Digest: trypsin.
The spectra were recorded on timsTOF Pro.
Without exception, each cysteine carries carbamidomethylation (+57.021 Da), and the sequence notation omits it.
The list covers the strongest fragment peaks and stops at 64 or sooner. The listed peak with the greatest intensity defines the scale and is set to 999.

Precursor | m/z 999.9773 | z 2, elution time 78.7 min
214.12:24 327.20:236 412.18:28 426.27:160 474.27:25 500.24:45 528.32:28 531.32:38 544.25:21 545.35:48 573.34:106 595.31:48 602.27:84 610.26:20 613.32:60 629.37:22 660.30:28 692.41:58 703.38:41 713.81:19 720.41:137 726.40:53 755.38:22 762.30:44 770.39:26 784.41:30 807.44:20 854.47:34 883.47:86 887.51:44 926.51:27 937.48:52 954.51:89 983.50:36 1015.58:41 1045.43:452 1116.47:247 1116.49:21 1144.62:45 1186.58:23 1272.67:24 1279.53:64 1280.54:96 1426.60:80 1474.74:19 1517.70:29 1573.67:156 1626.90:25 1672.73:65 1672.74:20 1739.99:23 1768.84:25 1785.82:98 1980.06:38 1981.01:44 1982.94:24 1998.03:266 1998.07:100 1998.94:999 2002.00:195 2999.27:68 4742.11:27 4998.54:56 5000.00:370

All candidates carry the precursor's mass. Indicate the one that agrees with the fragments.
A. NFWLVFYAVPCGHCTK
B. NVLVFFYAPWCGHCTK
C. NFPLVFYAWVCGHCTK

B, that is, NVLVFFYAPWCGHCTK. Count of matched b and y ions: 2 for A, 17 for B and 2 for C.

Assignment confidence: 0.99
Matched peaks: prec = 1998.94 | y8 = 1045.43 | y9 = 1116.47 | b3 = 327.20 | b4 = 426.27 | y12 = 1573.67 | b6 = 720.41 | b5 = 573.34 | y14 = 1785.82 | y10 M+1 = 1280.54 | b8 = 954.51 | b7 = 883.47 | y5 = 602.27 | y11 = 1426.60 | y10 = 1279.53 | b8-NH3 = 937.48 | a5 = 545.35 | y6 = 762.30 | b6-NH3 = 703.38 | a8 = 926.51 | b2 = 214.12 | y13 = 1672.74 | y11^2+ = 713.81
Probably co-isolated: EELQLLQEQGSLVGEVVK (2+, m/z 999.55): b4 = 500.24 | y5 = 531.32 | b5 = 613.32 | b6 = 726.40 | b8 = 983.50 | y10 = 1015.58 | y11 = 1144.62 | y12 = 1272.67 | y15 = 1626.90 | y16 = 1739.99